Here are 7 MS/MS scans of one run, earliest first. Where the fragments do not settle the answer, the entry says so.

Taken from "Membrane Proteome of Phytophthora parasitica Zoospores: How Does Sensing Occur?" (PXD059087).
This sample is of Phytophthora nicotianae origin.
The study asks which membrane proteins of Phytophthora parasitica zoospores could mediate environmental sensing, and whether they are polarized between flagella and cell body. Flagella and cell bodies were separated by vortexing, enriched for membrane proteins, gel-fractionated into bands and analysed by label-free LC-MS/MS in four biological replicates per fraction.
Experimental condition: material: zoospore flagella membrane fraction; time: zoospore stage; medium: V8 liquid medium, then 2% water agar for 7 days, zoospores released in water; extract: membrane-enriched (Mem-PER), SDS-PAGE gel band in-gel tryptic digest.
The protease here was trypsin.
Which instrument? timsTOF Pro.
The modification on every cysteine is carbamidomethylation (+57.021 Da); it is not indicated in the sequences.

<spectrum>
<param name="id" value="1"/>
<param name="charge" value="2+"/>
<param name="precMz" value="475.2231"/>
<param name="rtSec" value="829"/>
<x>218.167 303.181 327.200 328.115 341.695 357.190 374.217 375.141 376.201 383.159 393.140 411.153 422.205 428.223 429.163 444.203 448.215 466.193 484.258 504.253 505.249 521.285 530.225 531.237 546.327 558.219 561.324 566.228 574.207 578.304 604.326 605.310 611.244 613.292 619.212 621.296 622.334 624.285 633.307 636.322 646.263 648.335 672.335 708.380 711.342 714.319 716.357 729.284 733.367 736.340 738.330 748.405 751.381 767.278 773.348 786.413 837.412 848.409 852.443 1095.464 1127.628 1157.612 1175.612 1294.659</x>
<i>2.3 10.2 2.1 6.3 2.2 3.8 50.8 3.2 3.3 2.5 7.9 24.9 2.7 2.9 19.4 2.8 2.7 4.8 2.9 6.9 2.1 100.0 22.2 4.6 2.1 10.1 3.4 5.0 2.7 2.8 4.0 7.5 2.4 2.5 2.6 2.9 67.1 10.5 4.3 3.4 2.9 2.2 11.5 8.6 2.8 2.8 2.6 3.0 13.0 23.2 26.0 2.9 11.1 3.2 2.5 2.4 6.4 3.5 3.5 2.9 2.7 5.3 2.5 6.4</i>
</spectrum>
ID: (-17.03)-QSETFAQR
How sure: 0.99
Molecular formula: C40H60N12O15; Theoretical neutral mass: 948.4301 Da; Error: +1.6 ppm; Explained intensity: 58%; Bonds covered: 5 of 7; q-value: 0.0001
Annotation: y2 303.181; y3 374.217; y4 521.285; y5 622.334; y6 751.381; b3 328.115; b4 429.163; y3-NH3 357.190; y4-NH3 504.253; y5-H2O 604.326; y5-NH3 605.310; y6-H2O 733.367; b4-H2O 411.153; b5-H2O 558.219

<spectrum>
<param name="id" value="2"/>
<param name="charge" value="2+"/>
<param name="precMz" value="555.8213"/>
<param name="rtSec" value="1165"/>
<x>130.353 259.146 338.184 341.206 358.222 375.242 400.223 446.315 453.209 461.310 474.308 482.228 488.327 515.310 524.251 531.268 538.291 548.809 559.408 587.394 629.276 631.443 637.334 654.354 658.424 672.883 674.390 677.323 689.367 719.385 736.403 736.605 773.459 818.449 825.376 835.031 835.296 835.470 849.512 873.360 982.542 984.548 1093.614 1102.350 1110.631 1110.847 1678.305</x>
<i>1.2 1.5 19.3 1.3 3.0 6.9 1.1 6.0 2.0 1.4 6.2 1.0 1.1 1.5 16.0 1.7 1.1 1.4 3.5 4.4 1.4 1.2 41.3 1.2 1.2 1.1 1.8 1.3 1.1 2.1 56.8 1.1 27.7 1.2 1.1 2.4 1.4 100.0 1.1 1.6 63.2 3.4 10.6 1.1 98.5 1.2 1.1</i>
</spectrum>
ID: KFVVIADYR
How sure: 0.99
Molecular formula: C53H83N13O13; Theoretical neutral mass: 1109.6233 Da; Error: +4.2 ppm; Explained intensity: 89%; Bonds covered: 7 of 8; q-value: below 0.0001
Annotation: y2 338.184; y3 453.209; y4 524.251; y5 637.334; y6 736.403; y7 835.470; y8 982.542; b3 375.242; b4 474.308; b5 587.394; b6 658.424; b7 773.459; y7-NH3 818.449; b2-NH3 259.146; a4 446.315; precursor 1110.631

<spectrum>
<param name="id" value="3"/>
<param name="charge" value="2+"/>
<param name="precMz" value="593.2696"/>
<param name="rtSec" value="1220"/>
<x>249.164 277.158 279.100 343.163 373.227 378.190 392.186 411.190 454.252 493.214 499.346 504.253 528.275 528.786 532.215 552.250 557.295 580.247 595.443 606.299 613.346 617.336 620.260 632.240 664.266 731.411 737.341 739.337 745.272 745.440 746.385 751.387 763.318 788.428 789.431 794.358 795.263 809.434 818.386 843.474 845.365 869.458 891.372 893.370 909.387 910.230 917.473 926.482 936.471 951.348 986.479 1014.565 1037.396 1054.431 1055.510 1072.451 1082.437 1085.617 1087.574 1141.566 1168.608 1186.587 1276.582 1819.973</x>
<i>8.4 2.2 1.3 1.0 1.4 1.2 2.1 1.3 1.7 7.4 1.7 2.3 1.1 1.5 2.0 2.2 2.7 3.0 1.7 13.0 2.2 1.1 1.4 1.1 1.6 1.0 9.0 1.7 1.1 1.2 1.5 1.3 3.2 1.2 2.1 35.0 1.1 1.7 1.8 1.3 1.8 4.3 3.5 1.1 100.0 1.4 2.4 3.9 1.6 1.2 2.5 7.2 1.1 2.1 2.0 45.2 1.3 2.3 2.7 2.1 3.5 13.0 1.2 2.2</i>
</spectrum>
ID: LYDGMIDCAK
How sure: 0.99
Molecular formula: C50H80N12O17S2; Theoretical neutral mass: 1184.5206 Da; Error: +3.4 ppm; Explained intensity: 68%; Bonds covered: 7 of 9; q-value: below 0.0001
Annotation: y3 378.190; y4 493.214; y5 606.299; y6 737.341; y7 794.358; y8 909.387; y9 1072.451; b2 277.158; b3 392.186; b5 580.247; y8-H2O 891.372; a2 249.164; internal YD 279.100

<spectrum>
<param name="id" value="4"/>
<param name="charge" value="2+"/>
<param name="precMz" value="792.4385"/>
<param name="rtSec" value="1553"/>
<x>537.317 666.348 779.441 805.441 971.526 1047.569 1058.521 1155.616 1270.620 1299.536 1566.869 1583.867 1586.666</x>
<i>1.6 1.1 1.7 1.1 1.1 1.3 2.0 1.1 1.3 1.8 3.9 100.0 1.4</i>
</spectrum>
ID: (-17.03)-QPSKLELTVATTQGK
How sure: 0.60
Annotation: y8 805.441; y10 1047.569; b6 666.348; b7 779.441; precursor 1583.867

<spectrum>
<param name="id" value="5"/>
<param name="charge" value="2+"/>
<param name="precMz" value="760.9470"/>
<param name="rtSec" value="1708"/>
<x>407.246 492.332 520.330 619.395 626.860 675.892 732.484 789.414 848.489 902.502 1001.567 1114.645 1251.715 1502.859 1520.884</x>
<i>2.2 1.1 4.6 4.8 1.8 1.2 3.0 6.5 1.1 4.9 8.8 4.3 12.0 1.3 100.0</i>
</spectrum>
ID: GLVHIVIGSAGAGLEK
How sure: 0.90
Molecular formula: C68H117N19O20; Theoretical neutral mass: 1519.8722 Da; Error: +4.7 ppm; Explained intensity: 97%; Bonds covered: 6 of 15; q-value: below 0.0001
Annotation: y9 789.414; y10 902.502; y11 1001.567; y12 1114.645; y13 1251.715; y14²⁺ 675.892; b4 407.246; b5 520.330; b6 619.395; b7 732.484; a5 492.332; precursor 1520.884

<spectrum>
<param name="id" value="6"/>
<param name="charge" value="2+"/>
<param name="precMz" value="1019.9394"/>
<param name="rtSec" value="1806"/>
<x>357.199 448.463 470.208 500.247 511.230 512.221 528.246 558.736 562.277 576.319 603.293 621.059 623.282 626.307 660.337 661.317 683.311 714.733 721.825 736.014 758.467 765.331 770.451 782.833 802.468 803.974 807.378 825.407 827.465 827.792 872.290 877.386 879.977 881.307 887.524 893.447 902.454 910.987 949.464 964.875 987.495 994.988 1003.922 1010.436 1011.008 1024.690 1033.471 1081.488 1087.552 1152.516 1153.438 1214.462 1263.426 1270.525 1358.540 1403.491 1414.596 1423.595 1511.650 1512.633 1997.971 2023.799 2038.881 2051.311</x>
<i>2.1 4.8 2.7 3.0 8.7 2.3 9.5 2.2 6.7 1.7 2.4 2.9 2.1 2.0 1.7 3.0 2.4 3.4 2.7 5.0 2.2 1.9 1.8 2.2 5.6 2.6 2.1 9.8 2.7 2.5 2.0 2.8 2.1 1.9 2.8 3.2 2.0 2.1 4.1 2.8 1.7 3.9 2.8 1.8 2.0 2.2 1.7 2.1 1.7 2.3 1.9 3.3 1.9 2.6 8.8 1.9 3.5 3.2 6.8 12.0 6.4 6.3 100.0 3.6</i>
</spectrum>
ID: GDNQLPSICFDDDCQVR
How sure: 0.90
Molecular formula: C82H127N25O32S2; Theoretical neutral mass: 2037.8520 Da; Error: +6.0 ppm; Explained intensity: 45%; Bonds covered: 4 of 16; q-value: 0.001
Annotation: y4 562.277; y9 1214.462; y11 1414.596; y12 1511.650; b5 528.246; b8 825.407; a5 500.247; precursor 2038.881

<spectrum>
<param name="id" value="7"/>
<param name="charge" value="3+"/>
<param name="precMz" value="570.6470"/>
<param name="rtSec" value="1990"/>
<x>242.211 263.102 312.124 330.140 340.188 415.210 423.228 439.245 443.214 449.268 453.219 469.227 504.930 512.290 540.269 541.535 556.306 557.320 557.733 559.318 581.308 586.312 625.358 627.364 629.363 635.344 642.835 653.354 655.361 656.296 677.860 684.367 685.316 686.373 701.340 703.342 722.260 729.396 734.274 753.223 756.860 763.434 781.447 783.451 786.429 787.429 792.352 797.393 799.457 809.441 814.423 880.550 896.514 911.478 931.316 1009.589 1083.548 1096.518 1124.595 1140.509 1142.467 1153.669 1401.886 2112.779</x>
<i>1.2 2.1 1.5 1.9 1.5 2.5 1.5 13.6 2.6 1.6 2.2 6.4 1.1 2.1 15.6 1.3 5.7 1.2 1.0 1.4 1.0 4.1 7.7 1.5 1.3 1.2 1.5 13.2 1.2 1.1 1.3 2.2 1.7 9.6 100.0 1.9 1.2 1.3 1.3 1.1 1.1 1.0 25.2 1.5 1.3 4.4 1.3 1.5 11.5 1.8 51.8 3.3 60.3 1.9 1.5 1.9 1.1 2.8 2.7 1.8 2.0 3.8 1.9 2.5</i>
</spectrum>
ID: RNPAFDIPLEEALKP
How sure: 0.99
Molecular formula: C78H124N20O23; Theoretical neutral mass: 1708.9148 Da; Error: +2.5 ppm; Explained intensity: 77%; Bonds covered: 6 of 14; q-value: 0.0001; Organism: Phytophthora nicotianae
Annotation: y6 686.373; y7 799.457; y8 896.514; y9 1009.589; b4 439.245; b5 586.312; b6 701.340; b7 814.423; b8 911.478; y7-H2O 781.447; b7-NH3 797.393; a7 786.429; internal FD 263.102; internal PLE 340.188; internal LEEA 443.214; internal PLEEA 540.269; internal PLEEAL 653.354